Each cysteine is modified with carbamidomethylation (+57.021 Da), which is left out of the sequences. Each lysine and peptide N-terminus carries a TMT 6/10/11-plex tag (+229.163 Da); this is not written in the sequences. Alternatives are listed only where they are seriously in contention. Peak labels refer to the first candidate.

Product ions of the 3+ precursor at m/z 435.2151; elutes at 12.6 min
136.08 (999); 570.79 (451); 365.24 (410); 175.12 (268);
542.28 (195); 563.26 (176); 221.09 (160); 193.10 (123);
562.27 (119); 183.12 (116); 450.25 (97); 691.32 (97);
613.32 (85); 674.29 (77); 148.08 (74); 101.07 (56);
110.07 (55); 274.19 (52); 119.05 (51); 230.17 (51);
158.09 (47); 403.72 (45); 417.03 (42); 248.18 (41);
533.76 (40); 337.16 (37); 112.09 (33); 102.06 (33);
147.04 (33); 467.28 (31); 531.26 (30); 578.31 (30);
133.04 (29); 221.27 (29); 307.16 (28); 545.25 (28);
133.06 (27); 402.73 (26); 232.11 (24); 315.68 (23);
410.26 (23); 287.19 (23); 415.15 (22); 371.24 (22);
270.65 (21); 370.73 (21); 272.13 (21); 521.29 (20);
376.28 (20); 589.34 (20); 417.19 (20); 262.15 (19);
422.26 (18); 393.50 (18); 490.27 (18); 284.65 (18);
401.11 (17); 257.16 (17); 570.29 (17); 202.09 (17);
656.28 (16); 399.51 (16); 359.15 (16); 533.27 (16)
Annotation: 175.12 (y1) | 274.19 (y2) | 563.26 (y4) | 691.32 (y5) | 450.25 (b2) | 613.32 (b3) | 158.09 (y1-NH3) | 257.16 (y2-NH3) | 417.19 (y3-NH3) | 545.25 (y4-H2O) | 674.29 (y5-NH3) | 337.16 (y5-H2O++) | 365.24 (a1) | 422.26 (a2) | 193.10 (GY-CO internal) | 221.09 (GY internal) | 101.07 (immonium Q) | 102.06 (immonium E) | 112.09 (immonium R-NH3) | 133.04 (immonium C(cam)) | 136.08 (immonium Y) | 230.17 (intact tag)
Leading candidate: YGYQECVR (confidence 98%)
Modifications: only the fixed ones
Calculated mass: 1302.6230 Da
Mass error: +0.4 ppm
Matched intensity: 60%
Bonds covered: 5 of 7
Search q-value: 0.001
From protein: ABC transporter ATP-binding protein (DQK91_11760, A0A6P1ZJG6)
Residues: 242-249
Order not fixed by the main ion series: Y1-G2, E5-C6

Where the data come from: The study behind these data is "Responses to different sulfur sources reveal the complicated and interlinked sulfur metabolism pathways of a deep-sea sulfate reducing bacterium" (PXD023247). The sample under study is from Oceanidesulfovibrio marinus. Recorded for this sample: run type: fraction series; strain: CS1; material: cells. Proteins were subjected to digestion with trypsin. Instrument: Q Exactive Plus; fragmentation: HCD.